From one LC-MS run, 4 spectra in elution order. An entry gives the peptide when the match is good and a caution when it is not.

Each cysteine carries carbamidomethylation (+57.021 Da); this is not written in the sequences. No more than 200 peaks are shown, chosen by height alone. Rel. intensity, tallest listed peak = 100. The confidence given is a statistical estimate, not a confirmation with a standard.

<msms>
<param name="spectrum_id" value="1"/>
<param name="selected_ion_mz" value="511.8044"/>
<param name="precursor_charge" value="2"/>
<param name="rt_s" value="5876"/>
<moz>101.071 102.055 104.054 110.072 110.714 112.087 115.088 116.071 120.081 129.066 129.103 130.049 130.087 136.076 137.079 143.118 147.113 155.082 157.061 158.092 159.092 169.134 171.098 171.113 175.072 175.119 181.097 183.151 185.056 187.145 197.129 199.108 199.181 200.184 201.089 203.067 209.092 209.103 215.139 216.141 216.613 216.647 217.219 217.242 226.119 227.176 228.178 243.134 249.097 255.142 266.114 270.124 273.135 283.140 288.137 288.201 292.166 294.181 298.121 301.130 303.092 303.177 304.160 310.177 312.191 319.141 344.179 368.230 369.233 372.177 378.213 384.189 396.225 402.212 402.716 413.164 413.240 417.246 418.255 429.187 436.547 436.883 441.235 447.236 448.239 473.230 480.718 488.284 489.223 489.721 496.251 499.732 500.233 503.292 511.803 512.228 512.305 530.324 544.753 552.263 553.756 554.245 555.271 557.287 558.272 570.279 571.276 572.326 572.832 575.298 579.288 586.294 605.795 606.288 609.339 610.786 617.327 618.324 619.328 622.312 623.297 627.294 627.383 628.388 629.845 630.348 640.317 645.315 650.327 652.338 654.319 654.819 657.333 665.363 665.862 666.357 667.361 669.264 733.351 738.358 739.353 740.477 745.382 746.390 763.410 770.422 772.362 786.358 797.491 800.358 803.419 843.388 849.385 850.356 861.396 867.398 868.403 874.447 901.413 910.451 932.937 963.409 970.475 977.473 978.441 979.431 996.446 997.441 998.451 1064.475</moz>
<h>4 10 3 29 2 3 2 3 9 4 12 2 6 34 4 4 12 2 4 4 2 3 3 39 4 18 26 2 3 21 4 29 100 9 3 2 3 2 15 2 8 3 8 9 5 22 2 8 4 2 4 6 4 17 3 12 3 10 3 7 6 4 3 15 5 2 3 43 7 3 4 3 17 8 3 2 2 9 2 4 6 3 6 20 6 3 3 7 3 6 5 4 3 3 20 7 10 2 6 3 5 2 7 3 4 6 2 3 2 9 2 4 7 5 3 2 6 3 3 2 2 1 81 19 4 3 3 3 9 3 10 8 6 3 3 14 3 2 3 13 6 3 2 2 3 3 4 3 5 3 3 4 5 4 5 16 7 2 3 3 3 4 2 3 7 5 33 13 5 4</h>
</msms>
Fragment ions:
175.119 → y1
288.201 → y2
417.246 → y3
627.383 → y5
797.491 → y7
226.119 → b2
283.140 → b3
396.225 → b4
158.092 → y1-NH3
209.092 → b2-NH3
266.114 → b3-NH3
378.213 → b4-H2O
368.230 → a4
503.292 → p-NH3++
511.803 → p++
102.055 → immonium E
112.087 → immonium R-NH3
369.233 → a4 isotope
512.305 → p++ isotope
628.388 → y5 isotope
Peptide: KN(-nh3)GIPLELR (confidence 75%)

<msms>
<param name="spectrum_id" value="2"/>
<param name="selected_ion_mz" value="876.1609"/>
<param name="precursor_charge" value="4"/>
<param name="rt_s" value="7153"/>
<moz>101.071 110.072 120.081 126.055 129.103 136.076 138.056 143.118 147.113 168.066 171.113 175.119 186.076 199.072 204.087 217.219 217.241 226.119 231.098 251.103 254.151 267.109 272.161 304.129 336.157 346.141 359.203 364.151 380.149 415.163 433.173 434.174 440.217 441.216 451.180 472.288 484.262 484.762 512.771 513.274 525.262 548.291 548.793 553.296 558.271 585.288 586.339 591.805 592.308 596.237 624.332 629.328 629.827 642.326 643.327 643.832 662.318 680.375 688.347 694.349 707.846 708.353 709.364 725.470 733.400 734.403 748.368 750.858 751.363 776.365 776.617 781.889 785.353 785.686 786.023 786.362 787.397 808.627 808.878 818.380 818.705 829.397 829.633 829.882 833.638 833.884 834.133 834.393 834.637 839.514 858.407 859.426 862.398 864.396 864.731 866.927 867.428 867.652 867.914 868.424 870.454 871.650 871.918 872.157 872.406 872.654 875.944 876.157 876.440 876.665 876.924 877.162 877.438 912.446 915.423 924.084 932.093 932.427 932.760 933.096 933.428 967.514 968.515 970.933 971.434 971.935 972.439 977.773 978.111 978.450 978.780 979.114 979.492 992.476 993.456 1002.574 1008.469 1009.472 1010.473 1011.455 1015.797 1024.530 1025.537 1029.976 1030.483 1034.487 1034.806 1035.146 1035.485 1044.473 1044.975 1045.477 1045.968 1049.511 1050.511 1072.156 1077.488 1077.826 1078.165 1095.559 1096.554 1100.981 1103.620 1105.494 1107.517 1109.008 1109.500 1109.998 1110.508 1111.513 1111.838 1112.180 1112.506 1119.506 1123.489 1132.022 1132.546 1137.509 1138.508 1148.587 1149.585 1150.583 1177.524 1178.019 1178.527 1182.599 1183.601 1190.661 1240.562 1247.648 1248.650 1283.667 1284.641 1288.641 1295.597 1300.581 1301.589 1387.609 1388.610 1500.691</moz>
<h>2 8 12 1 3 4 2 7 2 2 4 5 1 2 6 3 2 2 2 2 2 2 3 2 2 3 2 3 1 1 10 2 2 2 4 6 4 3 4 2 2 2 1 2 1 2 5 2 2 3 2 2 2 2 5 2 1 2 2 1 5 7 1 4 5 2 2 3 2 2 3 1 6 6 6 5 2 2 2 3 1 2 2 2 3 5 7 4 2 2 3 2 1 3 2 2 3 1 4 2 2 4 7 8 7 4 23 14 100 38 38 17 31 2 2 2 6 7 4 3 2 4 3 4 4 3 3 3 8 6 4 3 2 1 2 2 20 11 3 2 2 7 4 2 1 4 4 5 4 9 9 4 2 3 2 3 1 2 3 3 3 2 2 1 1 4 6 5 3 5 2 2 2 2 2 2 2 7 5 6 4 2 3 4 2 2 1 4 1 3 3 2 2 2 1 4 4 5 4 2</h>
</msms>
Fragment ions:
175.119 → y1
472.288 → y4
586.339 → y5
733.400 → y6
870.454 → y7
967.514 → y8
484.262 → y8++
1024.530 → y9
512.771 → y9++
1095.559 → y10
548.291 → y10++
1182.599 → y11
591.805 → y11++
1283.667 → y12
642.326 → y12++
1500.691 → y14
750.858 → y14++
558.271 → y16+++
970.933 → y19++
1044.473 → y20++
1109.008 → y21++
1177.524 → y22++
785.353 → y22+++
818.380 → y23+++
1295.597 → y24++
932.093 → y26+++
977.773 → y27+++
1034.487 → y29+++
1077.488 → y30+++
833.638 → y31++++
171.113 → b2
272.161 → b3
708.353 → b7
912.446 → b9
1049.511 → b10
525.262 → b10++
1148.587 → b11
643.327 → b12++
707.846 → b13++
858.407 → b16++
915.423 → b17++
1029.976 → b20++
254.151 → b3-H2O
440.217 → b5-H2O
553.296 → b6-H2O
992.476 → b19-H2O++
1100.981 → b21-H2O++
143.118 → a2
680.375 → a7
871.650 → p-H2O++++
871.918 → p-NH3++++
876.157 → p++++
226.119 → int(AGP)
231.098 → int(TE)
267.109 → int(HE)
110.072 → immonium H
120.081 → immonium F
484.762 → y8++ isotope
513.274 → y9++ isotope
548.793 → y10++ isotope
592.308 → y11++ isotope
643.832 → b12++ isotope
734.403 → y6 isotope
751.363 → y14++ isotope
785.686 → y22+++ isotope
786.023 → y22+++ 2nd isotope
786.362 → y22+++ 3rd isotope
833.884 → y31++++ isotope
834.133 → y31++++ 2nd isotope
932.427 → y26+++ isotope
932.760 → y26+++ 2nd isotope
933.096 → y26+++ 3rd isotope
968.515 → y8 isotope
971.434 → y19++ isotope
971.935 → y19++ 2nd isotope
972.439 → y19++ 3rd isotope
978.111 → y27+++ isotope
978.450 → y27+++ 2nd isotope
978.780 → y27+++ 3rd isotope
1025.537 → y9 isotope
1030.483 → b20++ isotope
1044.975 → y20++ isotope
1045.477 → y20++ 2nd isotope
1050.511 → b10 isotope
1077.826 → y30+++ isotope
1078.165 → y30+++ 2nd isotope
1096.554 → y10 isotope
1109.500 → y21++ isotope
1109.998 → y21++ 2nd isotope
1110.508 → y21++ 3rd isotope
1149.585 → b11 isotope
1150.583 → b11 2nd isotope
1178.019 → y22++ isotope
1178.527 → y22++ 2nd isotope
1183.601 → y11 isotope
Peptide: GLTEGLHGFHVHEFGD(-h2o)NTAGCTSAGPHFNPLSR (confidence 85%)
Mods: dehydration on D16 | Monoisotopic mass: 3500.6069 Da | Mass error: +2.2 ppm | Share of listed intensity explained: 41% | Species: Homo sapiens | Stretches of unproven order: G1-L2, G5-L6, G8-F9, G15-D16, T18-A19, P30-S32

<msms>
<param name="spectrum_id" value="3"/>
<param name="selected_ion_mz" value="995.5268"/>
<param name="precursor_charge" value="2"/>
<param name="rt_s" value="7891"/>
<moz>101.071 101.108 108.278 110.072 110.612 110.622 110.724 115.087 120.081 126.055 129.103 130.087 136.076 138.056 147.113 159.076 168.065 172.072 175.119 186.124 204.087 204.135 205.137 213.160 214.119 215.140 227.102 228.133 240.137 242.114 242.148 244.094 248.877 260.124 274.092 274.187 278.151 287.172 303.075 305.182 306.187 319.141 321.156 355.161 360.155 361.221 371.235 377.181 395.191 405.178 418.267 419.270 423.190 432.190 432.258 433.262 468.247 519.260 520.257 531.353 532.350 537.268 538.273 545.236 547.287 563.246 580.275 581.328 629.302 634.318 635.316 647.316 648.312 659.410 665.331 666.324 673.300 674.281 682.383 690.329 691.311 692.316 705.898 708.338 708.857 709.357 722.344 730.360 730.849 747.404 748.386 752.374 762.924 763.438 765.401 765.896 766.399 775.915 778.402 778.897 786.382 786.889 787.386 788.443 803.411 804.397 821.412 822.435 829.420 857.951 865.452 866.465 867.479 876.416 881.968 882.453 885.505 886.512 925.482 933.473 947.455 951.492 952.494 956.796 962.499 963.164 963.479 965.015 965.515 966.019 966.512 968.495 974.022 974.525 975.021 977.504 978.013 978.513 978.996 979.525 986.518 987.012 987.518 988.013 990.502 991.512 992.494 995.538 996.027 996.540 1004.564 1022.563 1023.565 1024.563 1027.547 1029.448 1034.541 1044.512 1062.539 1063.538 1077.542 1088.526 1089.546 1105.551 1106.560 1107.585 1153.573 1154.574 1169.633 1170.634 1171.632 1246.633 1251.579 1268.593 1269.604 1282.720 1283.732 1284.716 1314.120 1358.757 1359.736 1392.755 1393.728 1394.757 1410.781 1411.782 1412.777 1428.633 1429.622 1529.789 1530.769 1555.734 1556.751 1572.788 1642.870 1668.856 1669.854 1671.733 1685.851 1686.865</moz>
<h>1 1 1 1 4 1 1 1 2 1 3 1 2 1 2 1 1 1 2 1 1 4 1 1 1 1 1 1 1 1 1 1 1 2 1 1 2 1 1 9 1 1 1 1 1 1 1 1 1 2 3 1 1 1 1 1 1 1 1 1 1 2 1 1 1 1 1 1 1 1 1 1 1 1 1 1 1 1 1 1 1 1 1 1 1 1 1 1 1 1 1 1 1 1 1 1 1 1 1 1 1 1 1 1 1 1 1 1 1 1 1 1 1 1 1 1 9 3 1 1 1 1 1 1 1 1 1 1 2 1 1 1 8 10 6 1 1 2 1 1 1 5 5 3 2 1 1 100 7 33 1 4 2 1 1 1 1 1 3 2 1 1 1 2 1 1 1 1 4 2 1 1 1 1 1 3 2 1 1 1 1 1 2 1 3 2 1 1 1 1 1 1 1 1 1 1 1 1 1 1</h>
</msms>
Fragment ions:
147.113 → y1
204.135 → y2
305.182 → y3
418.267 → y4
531.353 → y5
659.410 → y6
788.443 → y7
885.505 → y8
1022.563 → y9
1169.633 → y10
1282.720 → y11
1410.781 → y12
705.898 → y12++
159.076 → b2
260.124 → b3
423.190 → b4
580.275 → b5
708.338 → b6
821.412 → b7
968.495 → b8
1105.551 → b9
666.324 → b11++
730.360 → b12++
1572.788 → b13
1685.851 → b14
129.103 → y1-H2O
130.087 → y1-NH3
186.124 → y2-H2O
287.172 → y3-H2O
1004.564 → y9-H2O
1392.755 → y12-H2O
1393.728 → y12-NH3
775.915 → y13-NH3++
242.114 → b3-H2O
405.178 → b4-H2O
563.246 → b5-NH3
690.329 → b6-H2O
691.311 → b6-NH3
803.411 → b7-H2O
804.397 → b7-NH3
1088.526 → b9-NH3
1555.734 → b13-NH3
1668.856 → b14-NH3
395.191 → a4
986.518 → p-H2O++
987.012 → p-NH3++
215.140 → int(IT)
227.102 → int(PE)
242.148 → int(QL)
321.156 → int(YR(cit))
355.161 → int(PEQ)
468.247 → int(PEQL)
581.328 → int(PEQLI)
682.383 → int(PEQLIT)
101.071 → immonium Q
101.108 → immonium K
110.072 → immonium H
120.081 → immonium F
136.076 → immonium Y
205.137 → y2 isotope
306.187 → y3 isotope
419.270 → y4 isotope
692.316 → b6-NH3 isotope
886.512 → y8 isotope
987.518 → p-NH3++ isotope
988.013 → p-NH3++ 2nd isotope
1023.565 → y9 isotope
1024.563 → y9 2nd isotope
1106.560 → b9 isotope
1170.634 → y10 isotope
1171.632 → y10 2nd isotope
1283.732 → y11 isotope
1411.782 → y12 isotope
1412.777 → y12 2nd isotope
1669.854 → b14-NH3 isotope
1686.865 → b14 isotope
Peptide: TGTYR(cit)QLFHPEQLITGK (confidence 90%)
Mods: citrullination on R5 | Monoisotopic mass: 1989.0320 Da | Mass error: +3.6 ppm | Share of listed intensity explained: 31% | Stretches of unproven order: T1-G2

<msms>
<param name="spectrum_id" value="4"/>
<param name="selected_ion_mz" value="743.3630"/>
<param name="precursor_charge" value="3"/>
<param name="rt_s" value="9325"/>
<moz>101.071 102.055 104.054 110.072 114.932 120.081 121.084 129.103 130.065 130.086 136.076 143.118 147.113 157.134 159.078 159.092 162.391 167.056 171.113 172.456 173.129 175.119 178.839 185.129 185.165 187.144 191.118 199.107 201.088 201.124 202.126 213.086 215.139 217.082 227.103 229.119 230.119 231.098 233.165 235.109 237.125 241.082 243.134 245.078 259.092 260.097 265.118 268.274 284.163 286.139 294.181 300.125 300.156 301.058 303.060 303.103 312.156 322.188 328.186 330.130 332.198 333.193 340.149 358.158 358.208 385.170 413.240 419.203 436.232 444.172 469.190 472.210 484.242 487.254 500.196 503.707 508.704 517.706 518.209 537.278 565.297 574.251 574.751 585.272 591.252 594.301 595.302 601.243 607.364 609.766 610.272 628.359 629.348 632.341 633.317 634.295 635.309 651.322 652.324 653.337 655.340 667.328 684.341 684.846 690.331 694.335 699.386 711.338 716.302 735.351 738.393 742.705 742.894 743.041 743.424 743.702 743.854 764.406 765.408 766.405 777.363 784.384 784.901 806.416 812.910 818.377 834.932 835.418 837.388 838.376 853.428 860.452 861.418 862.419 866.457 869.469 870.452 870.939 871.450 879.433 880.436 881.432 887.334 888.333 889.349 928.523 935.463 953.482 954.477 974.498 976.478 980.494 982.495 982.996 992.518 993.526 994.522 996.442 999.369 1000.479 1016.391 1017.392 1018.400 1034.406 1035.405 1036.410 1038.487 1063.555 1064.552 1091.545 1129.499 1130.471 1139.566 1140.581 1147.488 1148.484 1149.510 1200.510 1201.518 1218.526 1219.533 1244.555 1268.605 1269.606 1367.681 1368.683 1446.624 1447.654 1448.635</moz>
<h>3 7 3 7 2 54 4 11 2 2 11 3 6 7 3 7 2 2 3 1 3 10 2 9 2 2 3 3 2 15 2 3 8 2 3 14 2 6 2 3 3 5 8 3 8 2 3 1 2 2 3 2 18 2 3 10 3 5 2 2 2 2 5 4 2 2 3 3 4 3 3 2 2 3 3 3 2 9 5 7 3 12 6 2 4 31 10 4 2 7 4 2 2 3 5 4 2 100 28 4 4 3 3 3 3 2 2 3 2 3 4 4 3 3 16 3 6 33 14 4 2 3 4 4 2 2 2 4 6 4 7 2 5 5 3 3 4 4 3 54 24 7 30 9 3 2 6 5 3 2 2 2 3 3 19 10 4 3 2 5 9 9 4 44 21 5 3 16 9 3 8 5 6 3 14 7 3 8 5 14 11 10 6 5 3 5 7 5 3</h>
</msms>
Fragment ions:
147.113 → y1
487.254 → y5
806.416 → y7
953.482 → y8
1139.566 → y9
1268.605 → y10
1367.681 → y11
684.341 → y11++
834.932 → y14++
870.452 → y15++
259.092 → b2
358.158 → b3
129.103 → y1-H2O
130.086 → y1-NH3
935.463 → y8-H2O
241.082 → b2-H2O
340.149 → b3-H2O
469.190 → b4-H2O
861.418 → b14-H2O++
102.055 → a1
231.098 → a2
120.081 → immonium F
136.076 → immonium Y
159.092 → immonium W
121.084 → immonium F isotope
260.097 → b2 isotope
684.846 → y11++ isotope
1269.606 → y10 isotope
1368.683 → y11 isotope
Peptide: EEVEATTVVEWFYRPEGGK at M+2 (confidence 95%)
Mods: none | Monoisotopic mass: 2225.0641 Da | Share of listed intensity explained: 16% | Species: Homo sapiens | Stretches of unproven order: T6-V8, Y13-R14, P15-G18

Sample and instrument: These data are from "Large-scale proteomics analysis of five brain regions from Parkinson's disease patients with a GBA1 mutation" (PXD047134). The origin of the sample is Homo sapiens. Experimental condition: material: brain tissue; clinical group: idiopathic Parkinson's disease. Digestion: trypsin. Spectra were acquired by HCD fragmentation; the instrument was Q Exactive HF.